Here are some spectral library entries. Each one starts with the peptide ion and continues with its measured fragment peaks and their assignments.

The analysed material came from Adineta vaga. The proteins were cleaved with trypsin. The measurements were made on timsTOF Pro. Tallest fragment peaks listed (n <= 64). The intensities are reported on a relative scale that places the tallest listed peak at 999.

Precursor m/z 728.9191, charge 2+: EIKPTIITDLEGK
```
1) (243.132 34) = b2
2) (315.168 37) = y3-H2O
3) (333.176 14) = y3
4) (353.213 25)
5) (356.146 34)
6) (371.228 34) = b3
7) (441.211 21)
8) (446.260 44) = y4
9) (480.260 17)
10) (561.291 52) = y5
11) (568.308 16)
12) (572.299 30)
13) (587.308 24)
14) (607.855 220) = y11(2+)
15) (623.347 24)
16) (626.326 18)
17) (641.356 72) = internal PTIITD
18) (644.326 21) = y6-H2O
19) (655.367 14)
20) (662.339 140) = y6
21) (677.305 15)
22) (682.416 24) = b6
23) (710.396 58)
24) (712.406 14)
25) (725.364 23)
26) (726.436 19)
27) (754.434 47)
28) (769.445 16)
29) (770.381 35)
30) (775.422 81) = y7
31) (778.495 21)
32) (795.501 27) = b7
33) (865.465 21)
34) (883.479 54)
35) (888.474 16)
36) (888.507 117) = y8
37) (899.434 18)
38) (956.463 106)
39) (989.553 87) = y9
40) (994.562 16)
41) (1011.572 93) = b9
42) (1068.568 16)
43) (1085.599 38)
44) (1086.536 61)
45) (1086.564 17)
46) (1086.605 759) = y10
47) (1088.637 16)
48) (1102.538 19)
49) (1126.487 14)
50) (1214.704 31) = y11
51) (1215.709 245)
52) (1224.696 16)
53) (1230.570 20)
54) (1230.591 26)
55) (1254.706 16)
56) (1327.795 92) = y12
57) (1438.817 860)
58) (1456.667 84)
59) (1456.828 999) = parent
60) (2330.273 24)
61) (2824.589 35)
62) (2916.513 27)
63) (3643.396 26)
64) (5000.000 41)
```
Certainty: 0.99

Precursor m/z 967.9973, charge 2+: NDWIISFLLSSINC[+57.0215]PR
```
1) (246.090 120)
2) (359.175 145)
3) (388.164 140) = a3
4) (404.250 96)
5) (416.157 417) = b3
6) (432.205 99) = y3
7) (460.220 329)
8) (475.288 216)
9) (529.243 564) = b4
10) (546.249 115) = y4
11) (580.248 203)
12) (601.270 95)
13) (604.332 125)
14) (617.260 122)
15) (617.289 179)
16) (642.326 111) = b5
17) (659.328 122) = y5
18) (666.293 129)
19) (666.788 130)
20) (675.292 395)
21) (712.336 226) = b6-NH3
22) (731.831 142)
23) (745.322 128)
24) (746.363 428) = y6
25) (751.400 295)
26) (815.369 140)
27) (831.905 195)
28) (833.393 792) = y7
29) (857.411 319)
30) (862.399 171)
31) (876.425 121) = b7
32) (880.433 165)
33) (891.367 167)
34) (937.460 533)
35) (946.473 669) = y8
36) (989.512 113) = b8
37) (991.413 111)
38) (1038.511 369)
39) (1059.559 307) = y9
40) (1077.532 131)
41) (1095.530 999)
42) (1104.500 210)
43) (1148.560 113)
44) (1166.573 207)
45) (1167.572 338)
46) (1203.571 222)
47) (1206.633 205) = y10
48) (1237.602 450)
49) (1250.513 276)
50) (1251.516 335)
51) (1293.664 433) = y11
52) (1318.669 154)
53) (1332.578 233)
54) (1350.576 387)
55) (1350.584 675)
56) (1406.745 272) = y12
57) (1463.673 755)
58) (1561.738 744)
59) (1732.835 139)
60) (1897.958 96)
61) (1933.953 97)
62) (1935.058 101)
63) (2522.174 111)
64) (5000.000 173)
```
Certainty: 0.99

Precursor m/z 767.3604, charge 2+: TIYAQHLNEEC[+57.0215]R
```
1) (335.149 12) = y2
2) (363.167 11) = internal YAQ
3) (378.204 27) = b3
4) (449.241 19) = b4
5) (464.196 13) = y3
6) (476.283 12)
7) (577.298 10) = b5
8) (593.234 18) = y4
9) (613.342 12)
10) (666.786 10)
11) (686.363 14) = a6
12) (707.279 72) = y5
13) (714.359 29) = b6
14) (727.388 12)
15) (820.362 82) = y6
16) (827.442 22) = b7
17) (856.430 17)
18) (957.421 110) = y7
19) (1042.494 36)
20) (1068.455 27) = y8-NH3
21) (1085.480 61) = y8
22) (1156.518 77) = y9
23) (1189.564 32)
24) (1302.554 29) = y10-NH3
25) (1319.582 211) = y10
26) (1331.570 15)
27) (1349.593 49)
28) (1432.664 16) = y11
29) (1436.627 54)
30) (1515.685 86)
31) (1533.709 999) = parent
32) (1978.872 76)
33) (2023.889 27)
34) (3068.564 16)
35) (5000.000 59)
```
Certainty: 0.99